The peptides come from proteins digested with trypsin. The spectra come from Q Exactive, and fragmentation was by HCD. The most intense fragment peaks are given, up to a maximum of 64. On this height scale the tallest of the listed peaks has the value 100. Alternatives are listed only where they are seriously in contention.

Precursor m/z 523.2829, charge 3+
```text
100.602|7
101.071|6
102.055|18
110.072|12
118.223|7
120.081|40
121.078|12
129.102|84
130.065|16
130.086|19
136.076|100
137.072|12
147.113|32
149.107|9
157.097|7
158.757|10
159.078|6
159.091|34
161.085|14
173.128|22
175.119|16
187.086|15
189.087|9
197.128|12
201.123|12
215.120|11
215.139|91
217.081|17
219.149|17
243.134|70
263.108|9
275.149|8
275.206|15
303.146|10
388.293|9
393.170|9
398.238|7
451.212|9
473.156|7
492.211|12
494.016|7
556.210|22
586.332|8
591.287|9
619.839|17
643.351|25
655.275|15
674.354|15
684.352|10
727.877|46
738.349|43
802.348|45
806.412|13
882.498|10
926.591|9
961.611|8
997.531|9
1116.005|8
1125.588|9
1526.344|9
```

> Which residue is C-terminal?
Lysine (K).

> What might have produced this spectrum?
ISELQDHIEDLKK
How sure: very strong, 99%

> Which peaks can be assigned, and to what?
101.071,imm(Q)
102.055,imm(E)
110.072,imm(H)
129.102,y1-H2O
130.086,y1-NH3
147.113,y1
173.128,a2
201.123,b2
275.206,y2
388.293,y3
619.839,y10 2+
684.352,y11 2+
727.877,y12 2+
882.498,y7
997.531,y8
1125.588,y9

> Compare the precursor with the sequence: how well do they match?
Theoretical m/z = 523.2824, thus error = +1.0 ppm.

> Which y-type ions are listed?
y1, y2, y3, y7, y8, y9, y10, y11 and y12.

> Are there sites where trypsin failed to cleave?
1 left uncut: after K12.